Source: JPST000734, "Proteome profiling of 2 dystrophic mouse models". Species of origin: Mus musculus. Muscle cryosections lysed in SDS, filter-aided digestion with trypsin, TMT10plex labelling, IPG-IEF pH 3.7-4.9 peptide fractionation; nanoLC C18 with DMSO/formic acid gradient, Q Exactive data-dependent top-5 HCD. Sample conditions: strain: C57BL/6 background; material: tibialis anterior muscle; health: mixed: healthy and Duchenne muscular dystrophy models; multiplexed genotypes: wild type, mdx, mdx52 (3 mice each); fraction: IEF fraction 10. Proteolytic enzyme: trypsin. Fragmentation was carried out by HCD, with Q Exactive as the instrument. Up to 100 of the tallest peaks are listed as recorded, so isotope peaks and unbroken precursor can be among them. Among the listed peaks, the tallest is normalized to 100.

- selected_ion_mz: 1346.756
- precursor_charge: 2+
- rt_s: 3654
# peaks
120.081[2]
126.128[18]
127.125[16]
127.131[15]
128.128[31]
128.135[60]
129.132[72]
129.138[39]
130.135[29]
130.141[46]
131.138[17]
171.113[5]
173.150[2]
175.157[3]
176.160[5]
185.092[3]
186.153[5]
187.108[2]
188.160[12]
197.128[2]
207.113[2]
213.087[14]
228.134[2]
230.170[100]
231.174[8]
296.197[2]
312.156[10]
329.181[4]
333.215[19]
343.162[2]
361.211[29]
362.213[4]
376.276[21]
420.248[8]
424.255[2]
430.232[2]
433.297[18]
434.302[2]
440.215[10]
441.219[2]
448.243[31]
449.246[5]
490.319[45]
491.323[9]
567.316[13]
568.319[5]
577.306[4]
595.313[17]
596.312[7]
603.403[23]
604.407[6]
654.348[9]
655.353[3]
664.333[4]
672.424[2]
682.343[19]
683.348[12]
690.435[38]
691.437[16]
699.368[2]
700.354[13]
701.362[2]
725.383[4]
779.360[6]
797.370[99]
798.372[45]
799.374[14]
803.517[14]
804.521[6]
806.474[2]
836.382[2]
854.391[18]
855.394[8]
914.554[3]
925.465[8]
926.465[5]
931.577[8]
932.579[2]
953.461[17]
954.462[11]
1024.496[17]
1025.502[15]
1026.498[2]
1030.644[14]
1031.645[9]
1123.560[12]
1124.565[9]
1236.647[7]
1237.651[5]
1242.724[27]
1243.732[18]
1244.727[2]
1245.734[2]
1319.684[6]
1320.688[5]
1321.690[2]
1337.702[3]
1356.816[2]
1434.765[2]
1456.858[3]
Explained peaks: y1 376.28, y2 433.30, y3 490.32, y4 603.40, y5 690.44, y6 803.52, y7 931.58, y8 1030.64, y10 1242.72, y12 1456.86, b1 361.21, b2 448.24, b3 595.31, b4 682.34, b5 797.37, b6 854.39, b7 953.46, b8 1024.50, b9 1123.56, b10 1236.65, b11 1337.70, y5-H2O 672.42, y7-NH3 914.55, b2-H2O 430.23, b3-H2O 577.31, b4-H2O 664.33, b5-H2O 779.36, b6-H2O 836.38, b11-H2O 1319.68, a1 333.22, a2 420.25, a3 567.32, a4 654.35, a7 925.47, int VA 171.11, int PD-CO 185.09, int PD 213.09, int VQ 228.13, int PDV 312.16, int QIS 329.18, int DVQ 343.16, int PDVQ 440.22, immonium F 120.08, intact tag 230.17, reporter 126.13, reporter 127.13, reporter 127.13, reporter 128.13, reporter 128.14, reporter 129.13, reporter 129.14, reporter 130.14, reporter 130.14, reporter 131.14, intact tag M+1 231.17, b1 M+1 362.21, y2 M+1 434.30, int PDVQ M+1 441.22, b2 M+1 449.25, y3 M+1 491.32, a3 M+1 568.32, b3 M+1 596.31, y4 M+1 604.41, a4 M+1 655.35, b4 M+1 683.35, y5 M+1 691.44, b5 M+1 798.37, b5 M+2 799.37, y6 M+1 804.52, b6 M+1 855.39, a7 M+1 926.47, y7 M+1 932.58, b7 M+1 954.46, b8 M+1 1025.50, b8 M+2 1026.50, y8 M+1 1031.65, b9 M+1 1124.57, b10 M+1 1237.65, y10 M+1 1243.73, y10 M+2 1244.73, y10 M+3 1245.73, b11-H2O M+1 1320.69, b11-H2O M+2 1321.69
Candidates:
#1 (tmt)-MSFSN(deam)GVAVLTIPDVQISLGGK(tmt): 99%
Mods: a TMT 6/10/11-plex tag on the N-terminus, deamidation on N5 and a TMT 6/10/11-plex tag on K22
Intensity explained: 95%
Bond coverage: 20 of 21
Protein: Titin (Ttn, A2ASS6)
Residues: 4860-4881
Taxon: Mus musculus
Measured neutral mass: 2691.497 Da
Residues whose order the peaks leave open: P13-D14